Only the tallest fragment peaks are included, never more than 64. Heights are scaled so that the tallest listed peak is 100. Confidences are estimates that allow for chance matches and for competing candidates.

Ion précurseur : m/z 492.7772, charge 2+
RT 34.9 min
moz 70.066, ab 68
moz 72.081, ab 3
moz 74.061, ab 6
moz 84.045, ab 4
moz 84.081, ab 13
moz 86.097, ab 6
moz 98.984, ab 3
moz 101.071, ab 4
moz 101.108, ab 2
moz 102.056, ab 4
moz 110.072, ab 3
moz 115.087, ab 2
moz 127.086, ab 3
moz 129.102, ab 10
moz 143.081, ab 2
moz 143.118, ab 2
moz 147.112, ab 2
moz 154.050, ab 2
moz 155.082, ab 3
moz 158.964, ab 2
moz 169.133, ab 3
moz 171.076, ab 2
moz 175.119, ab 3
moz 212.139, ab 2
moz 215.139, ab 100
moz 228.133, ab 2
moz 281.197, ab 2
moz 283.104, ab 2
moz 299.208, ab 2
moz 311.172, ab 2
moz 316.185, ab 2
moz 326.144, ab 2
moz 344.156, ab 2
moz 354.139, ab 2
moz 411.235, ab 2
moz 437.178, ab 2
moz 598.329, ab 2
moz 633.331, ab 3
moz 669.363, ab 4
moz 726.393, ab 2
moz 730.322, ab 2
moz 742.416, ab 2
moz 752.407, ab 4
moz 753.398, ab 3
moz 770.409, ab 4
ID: TLTLHNSAK [medium]
Matched peaks: [(74.061, "a(1)"), (84.081, "imm. K-NH3"), (86.097, "imm. L/I"), (101.108, "imm. K"), (110.072, "imm. H"), (129.102, "y(1)-H2O"), (147.112, "y(1)"), (215.139, "b(2)"), (316.185, "b(3)"), (669.363, "y(6)"), (752.407, "y(7)-H2O"), (770.409, "y(7)")]

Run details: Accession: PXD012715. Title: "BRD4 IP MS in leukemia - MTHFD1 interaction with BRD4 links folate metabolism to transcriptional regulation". Sample organism: Homo sapiens. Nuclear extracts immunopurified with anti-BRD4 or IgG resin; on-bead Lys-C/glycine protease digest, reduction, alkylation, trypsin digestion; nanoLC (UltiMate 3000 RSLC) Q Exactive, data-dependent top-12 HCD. Conditions of this sample: strain: MV4-11; material: nuclear extract of leukemia cells; treatment: IgG control pull-down; extract: BRD4 immunopurification, on-bead digest. The digestion used trypsin. MS/MS on Q Exactive, fragmentation by HCD.